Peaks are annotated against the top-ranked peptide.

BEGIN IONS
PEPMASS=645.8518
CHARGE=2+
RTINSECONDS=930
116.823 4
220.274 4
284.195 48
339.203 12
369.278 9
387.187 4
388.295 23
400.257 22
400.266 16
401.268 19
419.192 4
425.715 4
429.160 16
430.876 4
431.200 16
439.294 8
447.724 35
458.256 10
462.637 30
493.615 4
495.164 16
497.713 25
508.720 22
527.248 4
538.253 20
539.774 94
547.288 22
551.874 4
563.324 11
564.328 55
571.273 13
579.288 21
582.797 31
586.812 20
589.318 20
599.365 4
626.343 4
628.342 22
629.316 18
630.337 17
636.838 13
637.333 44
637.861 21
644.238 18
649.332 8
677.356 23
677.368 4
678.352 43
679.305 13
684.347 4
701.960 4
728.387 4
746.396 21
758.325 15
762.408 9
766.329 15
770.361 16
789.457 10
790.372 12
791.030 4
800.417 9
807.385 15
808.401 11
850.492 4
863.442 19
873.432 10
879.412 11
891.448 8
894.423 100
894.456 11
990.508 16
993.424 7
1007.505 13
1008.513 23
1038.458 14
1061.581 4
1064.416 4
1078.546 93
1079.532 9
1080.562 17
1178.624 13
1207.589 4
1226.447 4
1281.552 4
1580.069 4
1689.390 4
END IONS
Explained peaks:
y3 +PRK: 400.266
y4 +Y: 563.324
y5 +D: 678.352
y6 +E: 807.385
y7 +S: 894.423
y7 2+: 447.724
y8 +I: 1007.505
y9 +A: 1078.546
y9 2+: 539.774
y10 2+ +V: 589.318
b3 +IVA: 284.195
b7: 728.387
b8 +Y: 891.448
y6-NH3: 790.372
y8-NH3: 990.508
b8-H2O: 873.432
a8: 863.442
parent-H2O 2+: 636.838
parent-NH3 2+: 637.333
Peptide call: IVAISEDYPRK (prob. 99%)
Elemental formula: C58H95N15O18 | Theoretical neutral mass: 1289.6980 Da | Share of listed intensity explained: 42% | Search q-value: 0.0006 | Source protein: Desmoglein-2 (DSG2, Q14126) | Protein's organism: Homo sapiens | Order not shown by the fragments: P9-K11

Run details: The sample originates from Homo sapiens. The sample: strain: HIEC-6; treatment: control IgG pull-down; extract: immunoprecipitation. Proteins were proteolysed with trypsin. Instrument | Bruker Daltonics timsTOF series.